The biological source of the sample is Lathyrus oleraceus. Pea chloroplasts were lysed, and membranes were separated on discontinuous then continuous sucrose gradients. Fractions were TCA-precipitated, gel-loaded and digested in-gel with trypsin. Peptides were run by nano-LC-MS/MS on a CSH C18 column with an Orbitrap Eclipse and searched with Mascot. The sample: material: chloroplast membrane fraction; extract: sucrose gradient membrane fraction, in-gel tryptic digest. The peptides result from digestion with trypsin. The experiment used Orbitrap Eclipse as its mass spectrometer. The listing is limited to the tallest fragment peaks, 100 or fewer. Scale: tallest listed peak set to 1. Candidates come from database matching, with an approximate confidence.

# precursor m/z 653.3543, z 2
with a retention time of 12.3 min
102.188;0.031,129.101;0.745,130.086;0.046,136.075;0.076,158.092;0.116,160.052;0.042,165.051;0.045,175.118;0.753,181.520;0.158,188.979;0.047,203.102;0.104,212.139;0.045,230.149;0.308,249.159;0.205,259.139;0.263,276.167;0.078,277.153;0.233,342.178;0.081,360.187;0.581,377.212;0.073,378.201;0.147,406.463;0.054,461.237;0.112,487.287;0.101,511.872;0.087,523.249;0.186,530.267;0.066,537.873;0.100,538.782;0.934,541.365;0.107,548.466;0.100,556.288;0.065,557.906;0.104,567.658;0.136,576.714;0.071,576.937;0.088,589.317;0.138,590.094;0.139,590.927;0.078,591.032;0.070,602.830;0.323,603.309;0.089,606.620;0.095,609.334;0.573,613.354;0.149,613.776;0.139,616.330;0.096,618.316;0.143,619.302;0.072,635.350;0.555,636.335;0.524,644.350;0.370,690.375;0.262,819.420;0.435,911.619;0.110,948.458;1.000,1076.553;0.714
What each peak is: 175.12 y1, 690.38 y6, 819.42 y7, 948.46 y8, 1076.55 y9, 538.78 y9²⁺, 602.83 y10²⁺, 230.15 b2, 487.29 b4, 616.33 b5, 158.09 y1-NH3, 530.27 y9-NH3²⁺, 212.14 b2-H2O, 644.35 p-H2O²⁺
Best candidate: TKKEETVESVR (99%)
Mods: none | Formula: C54H96N16O21 | Error: +0.3 ppm | Bond coverage: 6 of 10 | Protein's organism: Pisum sativum | Observed mass: 1304.694 Da | Stretches of unproven order: T6-V10